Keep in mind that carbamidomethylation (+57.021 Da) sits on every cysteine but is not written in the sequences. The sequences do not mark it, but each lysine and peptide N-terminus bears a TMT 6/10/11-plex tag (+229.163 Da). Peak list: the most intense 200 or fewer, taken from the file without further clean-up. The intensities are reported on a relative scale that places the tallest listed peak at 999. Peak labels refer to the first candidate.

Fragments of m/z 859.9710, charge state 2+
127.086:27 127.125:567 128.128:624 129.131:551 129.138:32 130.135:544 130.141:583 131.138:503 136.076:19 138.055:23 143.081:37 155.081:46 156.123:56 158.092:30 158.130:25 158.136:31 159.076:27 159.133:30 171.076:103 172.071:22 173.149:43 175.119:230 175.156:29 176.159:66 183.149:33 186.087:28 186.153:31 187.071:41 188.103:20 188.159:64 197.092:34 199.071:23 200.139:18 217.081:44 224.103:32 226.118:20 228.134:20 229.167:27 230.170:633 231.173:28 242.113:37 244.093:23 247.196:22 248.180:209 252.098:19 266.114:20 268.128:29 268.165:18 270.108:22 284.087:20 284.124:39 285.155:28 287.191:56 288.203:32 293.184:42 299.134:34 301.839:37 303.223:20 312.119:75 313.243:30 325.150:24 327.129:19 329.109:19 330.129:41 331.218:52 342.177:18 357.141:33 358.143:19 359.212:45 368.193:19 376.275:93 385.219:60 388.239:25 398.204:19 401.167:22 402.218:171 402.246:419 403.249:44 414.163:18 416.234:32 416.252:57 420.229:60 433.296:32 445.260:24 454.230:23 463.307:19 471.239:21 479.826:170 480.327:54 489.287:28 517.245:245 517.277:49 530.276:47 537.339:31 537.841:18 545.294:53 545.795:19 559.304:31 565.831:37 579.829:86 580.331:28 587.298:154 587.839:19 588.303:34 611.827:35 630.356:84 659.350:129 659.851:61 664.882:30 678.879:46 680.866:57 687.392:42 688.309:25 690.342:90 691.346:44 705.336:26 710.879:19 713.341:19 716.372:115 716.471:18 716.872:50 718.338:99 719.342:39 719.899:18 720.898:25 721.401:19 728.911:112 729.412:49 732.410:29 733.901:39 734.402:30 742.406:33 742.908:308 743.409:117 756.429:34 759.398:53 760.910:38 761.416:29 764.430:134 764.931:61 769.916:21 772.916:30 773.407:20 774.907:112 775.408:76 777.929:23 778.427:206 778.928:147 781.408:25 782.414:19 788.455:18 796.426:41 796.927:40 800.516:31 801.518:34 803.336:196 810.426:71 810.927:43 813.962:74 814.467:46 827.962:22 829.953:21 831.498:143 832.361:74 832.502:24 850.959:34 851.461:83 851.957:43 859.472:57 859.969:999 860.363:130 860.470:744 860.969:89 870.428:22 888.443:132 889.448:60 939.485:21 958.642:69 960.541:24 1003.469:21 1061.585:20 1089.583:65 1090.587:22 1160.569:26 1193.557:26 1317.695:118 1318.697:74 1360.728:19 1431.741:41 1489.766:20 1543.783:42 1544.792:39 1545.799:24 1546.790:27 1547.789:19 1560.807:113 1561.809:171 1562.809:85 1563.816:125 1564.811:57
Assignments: 175.12 -> y1, 288.20 -> y2, 402.25 -> y3, 517.28 -> y4, 630.36 -> y5, 759.40 -> y6, 888.44 -> y7, 1003.47 -> y8, 1360.73 -> y9, 680.87 -> y9^2+, 359.21 -> b1, 716.47 -> b2, 831.50 -> b3, 960.54 -> b4, 1089.58 -> b5, 545.29 -> b5^2+, 1317.70 -> b7, 659.35 -> b7^2+, 1431.74 -> b8, 716.37 -> b8^2+, 772.92 -> b9^2+, 158.09 -> y1-NH3, 385.22 -> y3-NH3, 870.43 -> y7-H2O, 331.22 -> a1, 1061.59 -> a5, 850.96 -> prec-H2O^2+, 851.46 -> prec-NH3^2+, 859.97 -> prec^2+, 230.17 -> tag ion, 127.13 -> reporter ion, 128.13 -> reporter ion, 129.13 -> reporter ion, 129.14 -> reporter ion, 130.14 -> reporter ion, 130.14 -> reporter ion, 131.14 -> reporter ion, 231.17 -> tag ion M+1, 403.25 -> y3 M+1, 545.80 -> b5^2+ M+1, 659.85 -> b7^2+ M+1, 716.87 -> b8^2+ M+1, 832.50 -> b3 M+1, 851.96 -> prec-NH3^2+ M+1, 860.47 -> prec^2+ M+1, 860.97 -> prec^2+ M+2, 889.45 -> y7 M+1, 1090.59 -> b5 M+1, 1318.70 -> b7 M+1
Call: EKDEEIDNIR [99%]
Theoretical neutral mass: 1717.9252 Da | Explained intensity: 53% | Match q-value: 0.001 | Protein: Paramyosin (A0A286QYA2) | Observed mass: 1717.927 Da | Residues the ladder does not order: none

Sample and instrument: The sample under study is from Haliotis discus hannai. Experimental condition: run type: fraction series; material: cerebral ganglion; time of day: 00:00 (group D) and 12:00 (group L) mixed in TMT set. The peptides result from digestion with trypsin. MS/MS on LTQ FT, fragmentation by HCD.